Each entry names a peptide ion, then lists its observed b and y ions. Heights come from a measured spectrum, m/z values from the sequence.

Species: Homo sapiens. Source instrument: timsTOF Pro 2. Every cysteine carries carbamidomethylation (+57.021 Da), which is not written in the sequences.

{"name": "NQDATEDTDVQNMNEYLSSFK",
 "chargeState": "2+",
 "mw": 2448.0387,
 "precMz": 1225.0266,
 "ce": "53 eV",
 "peaks": [[358.14, 58, "b3"], [381.21, 37, "y3"], [429.17, 93, "b4"], [468.25, 70, "y4"], [530.22, 100, "b5"], [581.33, 38, "y5"], [659.26, 63, "b6"], [744.39, 49, "y6"], [774.29, 52, "b7"], [873.44, 44, "y7"], [875.34, 31, "b8"], [987.48, 48, "y8"], [990.36, 74, "b9"], [1089.43, 37, "b10"], [1118.52, 46, "y9"], [1217.49, 19, "b11"], [1232.56, 42, "y10"], [1331.53, 29, "b12"], [1360.62, 5, "y11"], [1675.76, 21, "y14"]]}

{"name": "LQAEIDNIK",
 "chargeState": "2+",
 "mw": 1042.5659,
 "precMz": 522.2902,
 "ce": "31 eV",
 "peaks": [[313.19, 66, "b3"], [374.24, 44, "y3"], [442.23, 8, "b4"], [489.27, 49, "y4"], [602.35, 38, "y5"], [670.34, 9, "b6"], [731.39, 33, "y6"], [784.38, 23, "b7"], [802.43, 100, "y7"], [930.49, 33, "y8"]]}

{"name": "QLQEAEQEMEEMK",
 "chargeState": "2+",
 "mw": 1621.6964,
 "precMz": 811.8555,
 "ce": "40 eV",
 "peaks": [[242.15, 83, "b2"], [370.21, 70, "b3"], [407.20, 51, "y3"], [499.25, 49, "b4"], [536.24, 30, "y4"], [570.29, 44, "b5"], [667.28, 62, "y5"], [699.33, 63, "b6"], [796.32, 67, "y6"], [827.39, 100, "b7"], [924.38, 86, "y7"], [956.43, 65, "b8"], [1053.42, 93, "y8"], [1124.46, 59, "y9"], [1253.50, 69, "y10"], [1345.56, 48, "b11"], [1381.56, 54, "y11"]]}

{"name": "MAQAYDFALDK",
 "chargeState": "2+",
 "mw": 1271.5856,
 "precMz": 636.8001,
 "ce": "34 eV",
 "peaks": [[331.14, 54, "b3"], [375.22, 46, "y3"], [446.26, 40, "y4"], [593.33, 22, "y5"], [708.36, 39, "y6"], [871.42, 100, "y7"], [898.38, 27, "b8"], [942.46, 48, "y8"], [1070.52, 21, "y9"], [1141.55, 35, "y10"]]}

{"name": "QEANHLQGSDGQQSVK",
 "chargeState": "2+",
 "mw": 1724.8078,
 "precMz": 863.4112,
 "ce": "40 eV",
 "peaks": [[580.25, 55, "b5"], [589.33, 64, "y5"], [646.35, 35, "y6"], [693.33, 32, "b6"], [761.38, 39, "y7"], [821.39, 100, "b7"], [878.41, 26, "b8"], [905.43, 42, "y9"], [1033.49, 51, "y10"], [1146.57, 65, "y11"]]}

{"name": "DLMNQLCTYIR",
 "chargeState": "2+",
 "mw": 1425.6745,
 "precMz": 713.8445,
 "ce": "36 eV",
 "peaks": [[229.12, 100, "b2"], [451.27, 42, "y3"], [474.20, 45, "b4"], [552.31, 35, "y4"], [602.26, 58, "b5"], [712.34, 84, "y5"], [715.34, 50, "b6"], [825.43, 41, "y6"], [953.49, 37, "y7"], [1067.53, 42, "y8"], [1198.57, 36, "y9"]]}

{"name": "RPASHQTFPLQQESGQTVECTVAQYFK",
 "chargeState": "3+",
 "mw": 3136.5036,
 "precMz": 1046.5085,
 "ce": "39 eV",
 "peaks": [[294.18, 45, "y2"], [457.24, 54, "y3"], [549.29, 42, "b5"], [568.30, 100, "b10^2"], [585.30, 36, "y4"], [632.33, 43, "b11^2"], [656.34, 97, "y5"], [677.35, 27, "b6"], [696.36, 100, "b12^2"], [737.36, 36, "y12^2"], [755.41, 92, "y6"], [760.88, 82, "b13^2"], [778.40, 52, "b7"], [804.40, 39, "b14^2"], [832.91, 48, "b15^2"], [873.90, 68, "y15^2"], [925.46, 41, "b8"], [947.46, 72, "b17^2"], [997.00, 68, "b18^2"], [1016.49, 50, "y8"], [1022.52, 44, "b9"], [1061.52, 39, "b19^2"], [1107.03, 93, "y19^2"], [1145.53, 20, "y9"], [1192.06, 68, "b21^2"], [1241.59, 38, "b22^2"], [1295.12, 25, "y22^2"], [1345.65, 54, "y11"]]}

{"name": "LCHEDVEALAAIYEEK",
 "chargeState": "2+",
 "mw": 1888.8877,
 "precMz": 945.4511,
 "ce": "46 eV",
 "peaks": [[274.12, 28, "b2"], [411.18, 100, "b3"], [568.26, 97, "y4"], [655.25, 63, "b5"], [681.35, 60, "y5"], [752.38, 16, "y6"], [754.32, 77, "b6"], [823.42, 25, "y7"], [936.50, 40, "y8"], [1136.58, 56, "y10"], [1479.72, 29, "y13"]]}

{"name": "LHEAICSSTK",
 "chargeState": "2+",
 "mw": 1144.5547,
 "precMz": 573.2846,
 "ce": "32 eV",
 "peaks": [[251.15, 5, "b2"], [422.22, 63, "y4"], [451.23, 42, "b4"], [695.34, 67, "y6"], [766.38, 31, "y7"], [811.38, 42, "b7"], [895.42, 100, "y8"]]}

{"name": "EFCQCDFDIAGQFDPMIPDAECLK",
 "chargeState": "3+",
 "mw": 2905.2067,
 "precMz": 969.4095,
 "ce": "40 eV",
 "peaks": [[416.70, 42, "y7^2"], [437.15, 34, "b3"], [549.27, 47, "y4"], [565.21, 28, "b4"], [587.29, 46, "y10^2"], [620.31, 23, "y5"], [718.33, 7, "y12^2"], [735.33, 22, "y6"], [810.87, 48, "y14^2"], [832.39, 100, "y7"], [840.27, 17, "b6"], [945.47, 29, "y8"], [987.33, 3, "b7"], [1102.36, 24, "b8"], [1173.56, 52, "y10"], [1215.44, 26, "b9"], [1286.48, 27, "b10"], [1288.59, 24, "y11"], [1343.50, 17, "b11"]]}

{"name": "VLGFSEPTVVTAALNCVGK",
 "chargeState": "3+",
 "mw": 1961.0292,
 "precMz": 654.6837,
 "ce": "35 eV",
 "peaks": [[213.16, 49, "b2"], [303.20, 62, "y3"], [463.23, 43, "y4"], [577.28, 50, "y5"], [665.36, 53, "y13^2"], [690.36, 51, "y6"], [730.38, 71, "b7"], [761.40, 100, "y7"], [773.40, 15, "y15^2"], [831.42, 40, "b8"], [832.43, 78, "y8"], [930.49, 41, "b9"], [933.48, 27, "y9"], [1032.55, 43, "y10"]]}

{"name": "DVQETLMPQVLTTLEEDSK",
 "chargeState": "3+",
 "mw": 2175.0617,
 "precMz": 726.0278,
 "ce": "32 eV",
 "peaks": [[343.16, 13, "b3"], [472.20, 45, "b4"], [573.25, 100, "b5"], [720.34, 20, "y6"], [817.38, 50, "b7"], [914.43, 45, "b8"], [922.44, 23, "y8"], [1042.49, 54, "b9"]]}

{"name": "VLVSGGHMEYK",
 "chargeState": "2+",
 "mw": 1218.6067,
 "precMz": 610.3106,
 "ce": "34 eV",
 "peaks": [[213.16, 75, "b2"], [399.26, 100, "b4"], [439.22, 63, "y3"], [570.26, 84, "y4"], [650.36, 40, "b7"], [707.32, 44, "y5"], [764.34, 42, "y6"], [781.40, 16, "b8"], [821.36, 86, "y7"], [908.39, 39, "y8"], [910.45, 62, "b9"], [1007.46, 22, "y9"], [1120.55, 25, "y10"]]}